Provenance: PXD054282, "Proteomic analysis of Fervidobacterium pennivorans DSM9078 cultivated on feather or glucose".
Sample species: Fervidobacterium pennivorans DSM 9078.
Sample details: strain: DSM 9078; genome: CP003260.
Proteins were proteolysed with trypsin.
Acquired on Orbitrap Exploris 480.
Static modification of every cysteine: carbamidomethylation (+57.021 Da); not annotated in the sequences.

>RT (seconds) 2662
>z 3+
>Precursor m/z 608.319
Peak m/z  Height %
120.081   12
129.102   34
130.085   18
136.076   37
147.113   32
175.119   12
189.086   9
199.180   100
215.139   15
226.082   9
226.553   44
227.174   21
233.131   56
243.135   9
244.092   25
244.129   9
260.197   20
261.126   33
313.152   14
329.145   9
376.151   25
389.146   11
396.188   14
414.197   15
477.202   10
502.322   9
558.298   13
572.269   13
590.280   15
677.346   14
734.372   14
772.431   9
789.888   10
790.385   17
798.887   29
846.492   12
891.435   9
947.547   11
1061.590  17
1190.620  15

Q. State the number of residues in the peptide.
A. The peptide has 15 residues.

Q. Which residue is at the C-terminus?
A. Residue: lysine (K).

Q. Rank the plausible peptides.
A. IIENYENTSKEEILK
Estimated confidence: 99%
Not ruled out: none

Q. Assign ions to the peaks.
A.
147.113: y_1 +K
260.197: y_2 +L
502.322: y_4 +EI
846.492: y_7 +SKE
947.547: y_8 +T
1061.590: y_9 +N
1190.620: y_10 +E
677.346: y_11^2+ +Y
734.372: y_12^2+ +N
798.887: y_13^2+ +E
227.174: b_2 +II
129.102: y_1-H2O
130.085: y_1-NH3
789.888: y_13-H2O^2+
790.385: y_13-NH3^2+
199.180: a_2
189.086: int TS
215.139: int IE-CO
226.082: int EN-H2O
243.135: int IE
244.092: int EN
136.076: immonium Y